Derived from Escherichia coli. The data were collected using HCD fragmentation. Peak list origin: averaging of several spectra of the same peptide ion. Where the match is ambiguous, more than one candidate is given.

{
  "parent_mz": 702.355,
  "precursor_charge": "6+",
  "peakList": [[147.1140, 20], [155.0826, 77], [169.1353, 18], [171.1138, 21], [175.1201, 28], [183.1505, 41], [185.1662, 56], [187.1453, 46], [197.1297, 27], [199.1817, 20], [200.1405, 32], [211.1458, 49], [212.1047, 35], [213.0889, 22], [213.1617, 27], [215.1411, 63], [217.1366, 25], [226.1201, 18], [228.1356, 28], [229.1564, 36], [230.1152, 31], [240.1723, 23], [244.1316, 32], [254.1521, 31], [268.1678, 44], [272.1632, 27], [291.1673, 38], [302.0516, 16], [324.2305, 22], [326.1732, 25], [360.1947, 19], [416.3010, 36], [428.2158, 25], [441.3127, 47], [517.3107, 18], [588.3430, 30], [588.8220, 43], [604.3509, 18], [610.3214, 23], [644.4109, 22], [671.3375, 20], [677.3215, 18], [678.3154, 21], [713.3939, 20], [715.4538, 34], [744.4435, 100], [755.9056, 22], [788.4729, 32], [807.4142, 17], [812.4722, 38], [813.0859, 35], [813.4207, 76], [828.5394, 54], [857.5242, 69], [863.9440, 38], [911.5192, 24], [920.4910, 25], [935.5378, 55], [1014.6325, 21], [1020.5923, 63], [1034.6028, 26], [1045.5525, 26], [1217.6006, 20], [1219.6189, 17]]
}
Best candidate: AKEDNIEMQGTVLETLPNTMFRVELEN[Deamidated]GHVVTAHISGK
Match probability: 0.35
Not ruled out: AKEDNIEMQGTVLETLPN[Deamidated]TMFRVELENGHVVTAHISGK 0.25
The fragments leave the site open.
Explained peaks (top candidate):
| m/z | ion |
|---|---|
| 147.1140 | y1 |
| 200.1405 | b2 |
| 291.1673 | y3 |
| 671.3375 | b6 |
| 713.3939 | y7 |
| 812.4722 | y8 |
| 813.0859 | y22+++ |
| 813.4207 | y22+++ isotope |
| 911.5192 | y9 |